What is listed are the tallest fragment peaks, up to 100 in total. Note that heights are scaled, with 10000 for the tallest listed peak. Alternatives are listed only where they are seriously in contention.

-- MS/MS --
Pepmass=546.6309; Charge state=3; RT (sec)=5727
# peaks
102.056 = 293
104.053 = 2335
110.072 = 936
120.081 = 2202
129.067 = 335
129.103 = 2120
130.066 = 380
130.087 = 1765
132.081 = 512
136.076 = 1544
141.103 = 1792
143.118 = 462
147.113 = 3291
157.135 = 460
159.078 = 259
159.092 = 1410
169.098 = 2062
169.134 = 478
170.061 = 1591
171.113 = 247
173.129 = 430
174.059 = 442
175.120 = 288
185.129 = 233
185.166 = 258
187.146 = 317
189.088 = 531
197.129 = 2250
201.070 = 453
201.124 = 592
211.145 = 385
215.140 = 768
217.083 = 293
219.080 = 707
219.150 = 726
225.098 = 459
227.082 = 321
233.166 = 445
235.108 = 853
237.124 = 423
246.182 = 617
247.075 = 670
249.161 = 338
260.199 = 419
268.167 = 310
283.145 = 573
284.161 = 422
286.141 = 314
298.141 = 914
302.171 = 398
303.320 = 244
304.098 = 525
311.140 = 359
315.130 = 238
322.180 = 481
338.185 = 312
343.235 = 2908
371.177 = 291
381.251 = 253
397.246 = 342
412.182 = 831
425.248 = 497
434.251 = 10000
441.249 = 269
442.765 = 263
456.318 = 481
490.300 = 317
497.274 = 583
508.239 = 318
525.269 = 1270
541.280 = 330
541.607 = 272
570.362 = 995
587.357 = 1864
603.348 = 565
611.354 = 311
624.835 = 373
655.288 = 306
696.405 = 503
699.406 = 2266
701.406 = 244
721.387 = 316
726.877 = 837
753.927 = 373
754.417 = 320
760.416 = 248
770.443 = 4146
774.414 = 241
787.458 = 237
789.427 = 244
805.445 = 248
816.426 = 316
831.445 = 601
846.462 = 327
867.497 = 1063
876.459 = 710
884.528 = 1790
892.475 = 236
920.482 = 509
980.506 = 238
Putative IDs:
  MDGIISHPSIPPFVK	firm, 99%
Modifications: none
Molecular formula: C76H120N18O20S
Calculated monoisotopic mass: 1636.8647 Da
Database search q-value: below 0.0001
Measured neutral mass: 1636.871 Da
Order not shown by the fragments: I5-H7, P8-I10
Marked peaks: {"104.053": "imm M", "110.072": "imm H", "120.081": "imm F", "129.103": "y1-H2O", "130.087": "y1-NH3", "143.118": "internal-GI-CO", "147.113": "y1", "171.113": "internal-GI", "173.129": "internal-IS-CO", "197.129": "y3++", "201.124": "internal-IS", "211.145": "internal-IP", "219.080": "a2", "225.098": "internal-SH", "246.182": "y2", "247.075": "b2", "286.141": "internal-DGI", "304.098": "b3", "338.185": "internal-ISH", "434.251": "y8-NH3++", "441.249": "internal-PPFV", "442.765": "y8++", "490.300": "y4", "587.357": "y5", "611.354": "y11++", "696.405": "y13++", "753.927": "y14++", "770.443": "y7-NH3", "867.497": "y8-NH3", "884.528": "y8"}

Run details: enzyme=trypsin. How were the ions fragmented? By HCD.